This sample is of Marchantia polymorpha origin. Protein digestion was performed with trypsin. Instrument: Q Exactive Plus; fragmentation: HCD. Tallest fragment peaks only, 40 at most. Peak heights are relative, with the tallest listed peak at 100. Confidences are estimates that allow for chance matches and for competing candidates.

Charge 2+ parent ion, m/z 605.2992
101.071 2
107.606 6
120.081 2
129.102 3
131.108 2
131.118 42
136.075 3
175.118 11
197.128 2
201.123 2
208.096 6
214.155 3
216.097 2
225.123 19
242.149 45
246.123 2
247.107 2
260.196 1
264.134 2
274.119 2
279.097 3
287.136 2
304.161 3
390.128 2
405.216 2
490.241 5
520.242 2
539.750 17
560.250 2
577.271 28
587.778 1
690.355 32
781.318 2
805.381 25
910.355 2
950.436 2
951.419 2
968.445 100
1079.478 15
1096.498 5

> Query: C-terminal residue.
It is arginine (R).

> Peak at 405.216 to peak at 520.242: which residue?
A residue mass of 115.027, that of aspartate (D), matches the observed gap of 115.026.

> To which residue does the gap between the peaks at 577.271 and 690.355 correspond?
gap=113.084; residue=leucine or isoleucine (L/I); residue mass=113.084

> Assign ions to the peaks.
y1 +R	175.118
y2 +E	304.161
y3 +W	490.241
y4 +S	577.271
y5 +I	690.355
y6 +D	805.381
y7 +Y	968.445
y8 +Q	1096.498
b2 +LQ	242.149
b3 +Y	405.216
b4 +D	520.242
y2-NH3	287.136
y4-NH3	560.250
y7-H2O	950.436
y7-NH3	951.419
y8-NH3	1079.478
y8-H2O^2	539.750
b2-NH3	225.123
a2	214.155
internal IS	201.123
internal SW-CO	246.123
internal SW	274.119
internal YD	279.097
immonium Q	101.071
immonium Y	136.075

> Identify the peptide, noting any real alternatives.
  LQYDISWER (confident, 99%)

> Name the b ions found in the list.
b2, b3 and b4.

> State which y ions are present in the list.
y1, y2, y3, y4, y5, y6, y7 and y8.

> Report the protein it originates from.
S1 motif domain-containing protein (AXG93_2909s1020, A0A176WBY4), residues 185 to 193 (not unique: other genes encoding it, 1).

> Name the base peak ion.
m/z 968.445 is due to y7, that is, the last 7 residues (YDISWER), charge 1+.